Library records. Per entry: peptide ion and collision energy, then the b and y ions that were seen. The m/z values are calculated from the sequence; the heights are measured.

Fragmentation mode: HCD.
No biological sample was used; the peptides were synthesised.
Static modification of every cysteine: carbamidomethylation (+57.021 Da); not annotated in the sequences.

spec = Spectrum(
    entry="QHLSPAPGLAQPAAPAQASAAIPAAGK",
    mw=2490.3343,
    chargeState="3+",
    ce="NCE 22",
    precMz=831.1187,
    MZ=[147.113,204.134,275.171,443.261,451.248,486.767,492.777,556.345,576.822,627.382,634.841,670.359,698.420,718.886,754.404,760.415,785.452,818.434,853.952,856.489,897.468,932.987,968.505,972.526,984.547,1025.047,1152.637,1223.674,1339.712],
    height=[33,53,27,756,18,360,40,84,999,128,172,620,76,45,67,32,232,112,167,197,27,62,183,127,91,179,711,64,277],
    annotation=["y1","y2","y3","y5","b9++","b10++","y11++","y6","y13++","y7","b13++","b14++","y8","b15++","b16++","y17++","y9","b17++","b18++","y10","b19++","b20++","b21++","b10","y11","b22++","y13","y14","b14"]
)

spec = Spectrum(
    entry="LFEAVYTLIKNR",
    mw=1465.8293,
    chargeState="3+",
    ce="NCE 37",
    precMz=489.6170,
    MZ=[175.119,261.160,289.162,322.216,372.740,417.257,454.272,503.806,530.341,539.324,643.425,744.473,907.536,1006.604,1077.641],
    height=[274,262,130,52,107,347,218,59,487,47,408,766,999,175,130],
    annotation=["y1","b2","y2","y5++","y6++","y3","y7++","y8++","y4","y9++","y5","y6","y7","y8","y9"]
)

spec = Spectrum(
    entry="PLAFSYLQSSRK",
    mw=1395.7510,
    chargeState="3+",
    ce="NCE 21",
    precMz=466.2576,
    MZ=[147.113,211.144,239.143,282.181,303.172,359.714,390.246,429.250,441.246,477.278,484.762,516.282,558.296,593.814,605.337,650.356,679.345,718.421,792.429,968.516],
    height=[7,144,13,46,29,54,30,21,22,188,52,48,156,999,245,449,152,39,25,23],
    annotation=["y1","b2","y4++","b3","y5++","y6++","y3","b4","y7++","y4","y8++","b5","y9++","y10++","y5","y11++","b6","y6","b7","y8"]
)

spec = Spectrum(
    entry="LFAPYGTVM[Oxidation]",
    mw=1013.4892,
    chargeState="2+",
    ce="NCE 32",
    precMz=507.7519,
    MZ=[166.053,261.160,265.122,332.197,423.191,683.307,754.344],
    height=[999,408,214,61,35,121,62],
    annotation=["y1","b2","y2","b3","y4","y6","y7"]
)

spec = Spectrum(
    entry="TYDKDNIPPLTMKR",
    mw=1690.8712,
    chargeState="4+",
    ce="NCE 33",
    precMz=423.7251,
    MZ=[175.119,217.631,265.118,268.155,281.502,303.214,324.697,357.211,373.223,380.145,421.749,434.254,508.240,535.302,535.313,623.267,648.386,737.310,745.439,842.492,850.394],
    height=[292,11,58,33,47,76,21,11,494,15,999,119,18,567,567,48,320,154,900,223,33],
    annotation=["y1","y3++","b2","y4++","y7+++","y2","y5++","y9+++","y6++","b3","y7++","y3","b4","y4","y9++","b5","y5","b6","y6","y7","b7"]
)

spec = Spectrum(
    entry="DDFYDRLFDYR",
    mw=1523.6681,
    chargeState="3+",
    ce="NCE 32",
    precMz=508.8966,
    MZ=[175.119,231.061,300.642,338.182,378.130,435.235,453.209,492.749,574.280,600.278,647.814,705.328,713.362,925.405,1072.473],
    height=[55,126,3,999,15,70,49,145,409,47,333,45,32,5,26],
    annotation=["y1","b2","y4++","y2","b3","y6++","y3","y7++","y8++","y4","y9++","y10++","y5","b7","b8"]
)

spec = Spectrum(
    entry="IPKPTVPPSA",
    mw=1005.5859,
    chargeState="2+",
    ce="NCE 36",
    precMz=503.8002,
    MZ=[177.087,211.144,274.140,339.239,371.193,436.292,447.258,636.408,668.361,733.461,796.456,893.509],
    height=[69,55,445,59,999,27,41,299,45,44,41,68],
    annotation=["y2","b2","y3","b3","y4","b4","y9++","b6","y7","b7","y8","y9"]
)

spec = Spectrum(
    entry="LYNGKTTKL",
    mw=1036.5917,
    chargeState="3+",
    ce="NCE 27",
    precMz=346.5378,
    MZ=[132.102,260.197,277.155,295.697,324.208,361.245,381.229,453.756,462.292,462.761,590.387,647.409,761.452],
    height=[226,141,40,21,68,72,414,160,225,999,66,497,321],
    annotation=["y1","y2","b2","y5++","y6++","y3","y7++","b8++","y4","y8++","y5","y6","y7"]
)

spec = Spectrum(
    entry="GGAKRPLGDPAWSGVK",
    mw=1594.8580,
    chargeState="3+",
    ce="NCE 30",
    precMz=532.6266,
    MZ=[115.050,147.113,186.087,246.181,303.203,340.714,369.224,372.706,390.235,426.738,470.283,475.264,510.783,576.314,603.823,641.849,647.339,647.351,675.849,705.896,725.383,741.415,744.404,852.469,916.452,1020.559],
    height=[65,566,77,33,49,54,35,375,89,999,53,56,160,187,88,84,146,146,249,123,90,87,547,231,51,50],
    annotation=["b2","y1","b3","y2","y3","b7++","b8++","y7++","y4","b9++","b5","b10++","b11++","y5","b12++","y12++","b13++","y6","b14++","y13++","b15++","y14++","y7","b9","y9","b11"]
)

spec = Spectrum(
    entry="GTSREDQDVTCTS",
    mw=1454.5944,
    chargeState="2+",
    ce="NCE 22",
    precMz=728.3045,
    MZ=[106.050,207.098,367.128,402.210,445.186,468.176,494.720,531.252,545.244,567.244,625.259,646.279,649.270,675.783,682.271,774.338,810.330,889.365,925.357,988.433,1054.399,1089.481,1249.511,1297.532,1350.559],
    height=[2,301,519,19,10,693,86,39,181,76,337,68,33,674,69,131,35,136,14,999,5,553,255,5,4],
    annotation=["y1","y2","y3","b4","b8++","y4","b9++","b5","b10++","y5","b11++","b6","y11++","b12++","y6","b7","y7","b8","y8","b9","y9","b10","b11","y11","b12"]
)